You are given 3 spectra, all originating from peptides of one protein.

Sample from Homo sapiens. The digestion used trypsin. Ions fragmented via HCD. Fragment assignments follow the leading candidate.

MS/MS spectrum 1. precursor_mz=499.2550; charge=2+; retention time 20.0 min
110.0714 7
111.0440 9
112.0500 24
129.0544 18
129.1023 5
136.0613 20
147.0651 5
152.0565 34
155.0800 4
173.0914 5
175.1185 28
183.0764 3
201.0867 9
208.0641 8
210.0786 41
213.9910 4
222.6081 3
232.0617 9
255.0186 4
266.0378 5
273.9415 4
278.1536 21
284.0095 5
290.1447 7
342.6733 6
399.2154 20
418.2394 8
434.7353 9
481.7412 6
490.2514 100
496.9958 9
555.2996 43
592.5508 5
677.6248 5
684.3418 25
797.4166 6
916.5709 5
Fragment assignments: 175.1185 y1 +R, 290.1447 y2 +D, 418.2394 y3 +K, 555.2996 y4 +H, 278.1536 y4++, 684.3418 y5 +E, 342.6733 y5++, 797.4166 y6 +L, 399.2154 y6++, 434.7353 y7++ +A, 201.0867 b2 +EA, 183.0764 b2-H2O, 173.0914 a2, 490.2514 p-H2O++, 110.0714 imm(H)
Proposed peptides: {"EALEHKDR": "almost certain, 99%"}

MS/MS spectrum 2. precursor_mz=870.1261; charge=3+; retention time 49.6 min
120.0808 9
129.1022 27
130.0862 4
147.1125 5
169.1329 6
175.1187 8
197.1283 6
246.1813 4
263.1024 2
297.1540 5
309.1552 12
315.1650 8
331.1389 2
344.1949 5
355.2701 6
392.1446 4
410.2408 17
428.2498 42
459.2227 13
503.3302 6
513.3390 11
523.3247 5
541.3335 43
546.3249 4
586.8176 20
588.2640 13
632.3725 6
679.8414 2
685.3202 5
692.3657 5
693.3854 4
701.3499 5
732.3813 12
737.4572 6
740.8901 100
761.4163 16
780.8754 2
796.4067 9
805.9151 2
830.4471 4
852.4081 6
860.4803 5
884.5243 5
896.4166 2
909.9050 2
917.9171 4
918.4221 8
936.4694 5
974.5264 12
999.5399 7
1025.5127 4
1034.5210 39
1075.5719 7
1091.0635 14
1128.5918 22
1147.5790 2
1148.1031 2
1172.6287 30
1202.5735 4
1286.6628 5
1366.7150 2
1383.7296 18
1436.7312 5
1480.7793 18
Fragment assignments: 175.1187 y1 +R, 503.3302 y4 +SLK, 632.3725 y5 +E, 761.4163 y6 +E, 860.4803 y7 +V, 974.5264 y8 +N, 1075.5719 y9 +T, 1172.6287 y10 +P, 586.8176 y10++, 1286.6628 y11 +N, 1383.7296 y12 +P, 692.3657 y12++, 1480.7793 y13 +P, 740.8901 y13++, 936.4694 y16++ +FDE, 1034.5210 y18++ +PV, 1091.0635 y19++ +L, 315.1650 b3 +GEK, 428.2498 b4 +I, 541.3335 b5 +L, 737.4572 b7 +PV, 884.5243 b8 +F, 1128.5918 b10 +DE, 1436.7312 b13 +PPN, 732.3813 y13-NH3++, 796.4067 y14-H2O++, 1025.5127 y18-H2O++, 297.1540 b3-H2O, 410.2408 b4-H2O, 523.3247 b5-H2O, 513.3390 a5, 169.1329 internal PV-CO, 197.1283 internal PV, 263.1024 internal FD, 309.1552 internal PPN, 344.1949 internal PVF, 355.2701 internal KIL, 392.1446 internal FDE, 459.2227 internal PVFD, 588.2640 internal PVFDE, 685.3202 internal PVFDEP, 120.0808 imm(F)
Proposed peptides: {"GEKILPVFDEPPNPTNVEESLKR": "almost certain, 99%"}

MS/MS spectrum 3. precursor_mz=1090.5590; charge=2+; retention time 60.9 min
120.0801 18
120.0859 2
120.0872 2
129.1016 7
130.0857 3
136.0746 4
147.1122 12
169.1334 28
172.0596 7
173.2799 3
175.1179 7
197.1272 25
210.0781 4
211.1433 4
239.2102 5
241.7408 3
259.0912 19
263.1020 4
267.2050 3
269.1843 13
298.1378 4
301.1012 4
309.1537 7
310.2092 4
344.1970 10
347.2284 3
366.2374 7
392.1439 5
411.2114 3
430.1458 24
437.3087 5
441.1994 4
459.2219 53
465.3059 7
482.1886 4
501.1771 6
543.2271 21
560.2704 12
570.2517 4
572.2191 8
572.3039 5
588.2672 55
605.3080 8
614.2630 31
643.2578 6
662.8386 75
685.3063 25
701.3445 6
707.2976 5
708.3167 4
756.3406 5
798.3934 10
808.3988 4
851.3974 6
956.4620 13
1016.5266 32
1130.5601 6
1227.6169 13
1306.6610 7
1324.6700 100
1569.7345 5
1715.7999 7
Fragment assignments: 147.1122 y1 +K, 347.2284 y3 +SL, 605.3080 y5 +EE, 1016.5266 y9, 1130.5601 y10 +N, 1227.6169 y11 +P, 1324.6700 y12 +P, 662.8386 y12++, 1715.7999 y15 +FDE, 956.4620 y17++ +PV, 269.1843 b2 +(+42.01)-IL, 366.2374 b3 +P, 465.3059 b4 +V, 129.1016 y1-H2O, 130.0857 y1-NH3, 1306.6610 y12-H2O, 437.3087 a4, 169.1334 internal PV-CO, 197.1272 internal PV, 211.1433 internal LP, 259.0912 internal EE, 263.1020 internal FD, 309.1537 internal PPN, 310.2092 internal LPV, 344.1970 internal PVF, 392.1439 internal FDE, 459.2219 internal PVFD, 588.2672 internal PVFDE, 120.0801 imm(F)
Proposed peptides: {"(+42.01)-ILPVFDEPPNPTNVEESLK": "almost certain, 99%"}

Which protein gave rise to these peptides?
Tropomodulin-3 (TMOD3, Q9NYL9).

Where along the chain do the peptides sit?
EALEHKDR (76-83), GEKILPVFDEPPNPTNVEESLKR (170-192), ILPVFDEPPNPTNVEESLK (173-191).

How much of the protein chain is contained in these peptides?
31 of the 352 residues, or 9%.